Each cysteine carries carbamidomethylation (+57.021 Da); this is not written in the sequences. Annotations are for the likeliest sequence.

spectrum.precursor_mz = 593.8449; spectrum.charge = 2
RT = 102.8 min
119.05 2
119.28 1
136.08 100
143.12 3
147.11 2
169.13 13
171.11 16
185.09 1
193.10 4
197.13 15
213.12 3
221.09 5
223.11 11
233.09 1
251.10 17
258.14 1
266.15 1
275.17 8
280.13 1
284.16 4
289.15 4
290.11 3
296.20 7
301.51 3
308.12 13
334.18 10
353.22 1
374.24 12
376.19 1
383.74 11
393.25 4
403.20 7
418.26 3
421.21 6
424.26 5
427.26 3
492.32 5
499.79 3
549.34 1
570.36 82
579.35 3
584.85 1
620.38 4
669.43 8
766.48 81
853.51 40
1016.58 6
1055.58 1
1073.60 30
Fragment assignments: 147.11 (y1), 275.17 (y3), 374.24 (y4), 570.36 (y6), 669.43 (y7), 766.48 (y8), 383.74 (y8(2+)), 853.51 (y9), 427.26 (y9(2+)), 1016.58 (y10), 1073.60 (y11), 171.11 (b2), 334.18 (b3), 421.21 (b4), 258.14 (y3-17), 418.26 (y9-18(2+)), 499.79 (y10-18(2+)), 1055.58 (y11-18), 403.20 (b4-18), 143.12 (a2), 169.13 (int. PV-28), 185.09 (int. SP), 193.10 (int. GY-28), 197.13 (int. PV), 221.09 (int. GY), 223.11 (int. YS-28), 233.09 (int. YS-18), 251.10 (int. YS), 266.15 (int. SPV-18), 284.16 (int. SPV), 290.11 (int. GYS-18), 296.20 (int. VPV), 308.12 (int. GYS), 353.22 (int. PVVG), 393.25 (int. PVPV), 424.26 (int. PVVGA), 492.32 (int. PVPVV), 549.34 (int. PVPVVG), 136.08 (immonium Y)
Hits: {"IGYSPVPVVGAK": "99%"}
Modifications: none; Theoretical neutral mass: 1185.6758 Da; Precursor mass error: -0.4 ppm; Observed mass: 1185.675 Da

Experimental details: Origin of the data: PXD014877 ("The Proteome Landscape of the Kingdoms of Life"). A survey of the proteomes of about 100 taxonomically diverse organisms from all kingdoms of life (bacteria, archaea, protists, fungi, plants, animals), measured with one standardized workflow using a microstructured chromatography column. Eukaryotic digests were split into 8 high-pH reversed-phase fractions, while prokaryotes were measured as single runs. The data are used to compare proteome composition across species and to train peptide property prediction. The sample: organism: Gallus gallus; fraction: high-pH fraction 7. Cleaved with trypsin. Mass spectrometer: Q Exactive. Fragmentation method: HCD.